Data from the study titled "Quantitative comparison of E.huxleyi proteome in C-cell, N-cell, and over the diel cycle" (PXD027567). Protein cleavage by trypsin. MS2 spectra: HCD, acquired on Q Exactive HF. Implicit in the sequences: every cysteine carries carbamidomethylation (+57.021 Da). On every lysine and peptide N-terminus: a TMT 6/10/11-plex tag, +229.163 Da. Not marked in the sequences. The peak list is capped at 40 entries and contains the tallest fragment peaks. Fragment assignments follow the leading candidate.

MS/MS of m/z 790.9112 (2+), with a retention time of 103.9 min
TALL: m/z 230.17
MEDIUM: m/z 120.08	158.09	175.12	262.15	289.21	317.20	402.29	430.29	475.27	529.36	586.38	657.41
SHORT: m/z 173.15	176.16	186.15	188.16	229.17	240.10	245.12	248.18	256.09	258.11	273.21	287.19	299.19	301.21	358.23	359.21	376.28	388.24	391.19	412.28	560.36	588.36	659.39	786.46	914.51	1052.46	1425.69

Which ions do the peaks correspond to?
175.12 -> y1, 262.15 -> y2, 391.19 -> y3, 1052.46 -> y9, 317.20 -> b1, 430.29 -> b2, 529.36 -> b3, 586.38 -> b4, 657.41 -> b5, 786.46 -> b6, 914.51 -> b7, 158.09 -> y1-NH3, 245.12 -> y2-NH3, 412.28 -> b2-H2O, 289.21 -> a1, 402.29 -> a2, 240.10 -> internal EQ-H2O, 258.11 -> internal EQ, 120.08 -> F immonium, 230.17 -> tag ion

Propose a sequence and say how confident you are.
- SLVGAEQFEESR | 99%

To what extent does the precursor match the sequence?
The theoretical value, m/z 790.9095, yields a relative error of +2.1 ppm.